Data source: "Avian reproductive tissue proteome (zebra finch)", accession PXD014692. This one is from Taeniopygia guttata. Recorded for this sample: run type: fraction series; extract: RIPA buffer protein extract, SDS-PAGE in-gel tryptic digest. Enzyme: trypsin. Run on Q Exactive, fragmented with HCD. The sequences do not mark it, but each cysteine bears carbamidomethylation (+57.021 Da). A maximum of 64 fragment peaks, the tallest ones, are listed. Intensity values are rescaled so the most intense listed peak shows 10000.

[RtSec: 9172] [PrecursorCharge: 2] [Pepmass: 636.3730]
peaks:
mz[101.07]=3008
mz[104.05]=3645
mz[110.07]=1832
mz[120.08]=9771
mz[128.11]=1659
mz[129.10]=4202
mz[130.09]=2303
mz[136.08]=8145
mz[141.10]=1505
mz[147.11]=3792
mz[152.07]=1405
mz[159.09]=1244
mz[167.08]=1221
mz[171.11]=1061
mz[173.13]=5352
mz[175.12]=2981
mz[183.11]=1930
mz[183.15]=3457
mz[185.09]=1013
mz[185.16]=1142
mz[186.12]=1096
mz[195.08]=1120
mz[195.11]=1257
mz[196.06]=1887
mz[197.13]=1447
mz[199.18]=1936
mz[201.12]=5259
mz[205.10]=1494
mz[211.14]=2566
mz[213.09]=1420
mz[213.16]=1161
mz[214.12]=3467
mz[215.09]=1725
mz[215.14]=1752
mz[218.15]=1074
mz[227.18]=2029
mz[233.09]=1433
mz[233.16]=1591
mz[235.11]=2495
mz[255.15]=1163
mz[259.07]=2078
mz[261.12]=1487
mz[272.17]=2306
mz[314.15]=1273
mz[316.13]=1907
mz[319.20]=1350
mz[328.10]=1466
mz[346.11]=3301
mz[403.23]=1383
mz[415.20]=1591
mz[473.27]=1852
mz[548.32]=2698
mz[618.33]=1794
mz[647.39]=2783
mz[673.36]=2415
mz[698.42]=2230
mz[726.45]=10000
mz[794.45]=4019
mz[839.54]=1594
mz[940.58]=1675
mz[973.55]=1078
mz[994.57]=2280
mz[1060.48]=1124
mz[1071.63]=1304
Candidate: VTMTLPLLNAAK
Confidence: 99%
Chemical formula: C57H102N14O16S; Monoisotopic mass: 1270.7319 Da; Bond coverage: 7 of 11; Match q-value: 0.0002; Observed mass: 1270.731 Da
Explained peaks: 147.11 y1+ +K, 218.15 y2+ +A, 403.23 y4+ +NA, 726.45 y7+ +PLL, 839.54 y8+ +L, 940.58 y9+ +T, 1071.63 y10+ +M, 201.12 b2+ +VT, 129.10 y1-H2O+, 130.09 y1-NH3+, 183.11 b2-H2O+, 314.15 b3-H2O+, 415.20 b4-H2O+, 173.13 a2+, 104.05 immonium M